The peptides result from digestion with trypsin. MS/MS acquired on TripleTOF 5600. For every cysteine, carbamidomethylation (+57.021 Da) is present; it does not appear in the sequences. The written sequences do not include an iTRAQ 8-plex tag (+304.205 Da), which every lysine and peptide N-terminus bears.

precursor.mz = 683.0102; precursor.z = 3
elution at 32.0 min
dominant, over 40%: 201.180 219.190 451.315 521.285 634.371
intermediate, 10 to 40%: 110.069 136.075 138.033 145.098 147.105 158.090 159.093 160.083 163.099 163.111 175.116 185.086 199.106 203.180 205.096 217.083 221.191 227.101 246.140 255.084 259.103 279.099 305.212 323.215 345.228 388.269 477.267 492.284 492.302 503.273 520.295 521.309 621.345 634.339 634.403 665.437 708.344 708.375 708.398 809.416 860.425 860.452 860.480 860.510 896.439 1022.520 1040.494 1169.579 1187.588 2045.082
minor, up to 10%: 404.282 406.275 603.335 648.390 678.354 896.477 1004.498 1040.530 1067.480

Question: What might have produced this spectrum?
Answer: TDLPEFGSSTSEFAVR
Confidence in the match: high, 99%

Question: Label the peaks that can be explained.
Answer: b2 (521.285); b3 (634.371); y1 (175.116); y7 (809.416); b5 (860.480); y10 (1040.494); y4 (492.302); y6 (708.375); y5 (621.345); y8 (896.439); y3 (345.228); intact tag (305.212); y1-NH3 (158.090); y11 (1187.588); y11-H2O (1169.579); b2-H2O (503.273); y5-H2O (603.335)